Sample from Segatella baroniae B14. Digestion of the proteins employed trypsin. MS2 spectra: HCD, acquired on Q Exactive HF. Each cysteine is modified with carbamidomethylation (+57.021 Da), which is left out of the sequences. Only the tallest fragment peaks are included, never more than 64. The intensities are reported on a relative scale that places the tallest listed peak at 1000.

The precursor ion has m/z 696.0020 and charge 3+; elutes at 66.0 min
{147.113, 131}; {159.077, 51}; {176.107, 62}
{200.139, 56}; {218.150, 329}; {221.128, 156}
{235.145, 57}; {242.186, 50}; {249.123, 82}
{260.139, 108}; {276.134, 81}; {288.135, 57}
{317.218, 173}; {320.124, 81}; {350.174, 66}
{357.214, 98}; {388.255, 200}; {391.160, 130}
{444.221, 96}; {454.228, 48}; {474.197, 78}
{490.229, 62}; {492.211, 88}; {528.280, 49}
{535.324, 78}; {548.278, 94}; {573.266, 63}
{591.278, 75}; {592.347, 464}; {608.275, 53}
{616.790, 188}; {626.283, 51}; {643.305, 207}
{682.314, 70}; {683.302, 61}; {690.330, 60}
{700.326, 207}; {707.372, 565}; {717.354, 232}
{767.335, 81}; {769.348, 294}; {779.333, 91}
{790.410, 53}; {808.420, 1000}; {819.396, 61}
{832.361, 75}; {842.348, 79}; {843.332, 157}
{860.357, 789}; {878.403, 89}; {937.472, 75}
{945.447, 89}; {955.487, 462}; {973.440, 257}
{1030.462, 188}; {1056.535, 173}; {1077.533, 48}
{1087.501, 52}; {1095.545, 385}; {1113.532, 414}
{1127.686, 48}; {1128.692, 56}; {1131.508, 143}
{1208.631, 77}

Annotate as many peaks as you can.
147.113 y1 +K, 218.150 y2 +A, 317.218 y3 +V, 388.255 y4 +A, 535.324 y5 +F, 592.347 y6 +G, 707.372 y7 +D, 808.420 y8 +T, 955.487 y9 +F, 1056.535 y10 +T, 242.186 b2 +KL, 357.214 b3 +D, 528.280 b5 +NG, 643.305 b6 +D, 700.326 b7 +G, 860.357 b8 +C, 973.440 b9 +L, 1030.462 b10 +G, 1131.508 b11 +T, 200.139 y2-18, 790.410 y8-18, 937.472 y9-18, 1095.545 y11-18, 548.278 y11-18^2, 1208.631 y12-18, 454.228 b4-17, 626.283 b6-17, 682.314 b7-18, 683.302 b7-17, 842.348 b8-18, 843.332 b8-17, 767.335 b15-18^2, 832.361 a8, 945.447 a9, 159.077 internal GT, 221.128 internal TF-28, 249.123 internal TF, 276.134 internal GFA, 320.124 internal DGF, 391.160 internal DGFA

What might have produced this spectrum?
KLDNGDGCLGTFTDGFAVAK
Estimated probability: 99%

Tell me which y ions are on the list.
y1, y2, y3, y4, y5, y6, y7, y8, y9 and y10.

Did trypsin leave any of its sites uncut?
Uncut after K1; total 1.

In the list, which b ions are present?
b2, b3, b5, b6, b7, b8, b9, b10 and b11.

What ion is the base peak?
The peak at m/z 808.420 is assigned to y8, which represents the last 8 residues (TDGFAVAK), charge 1+.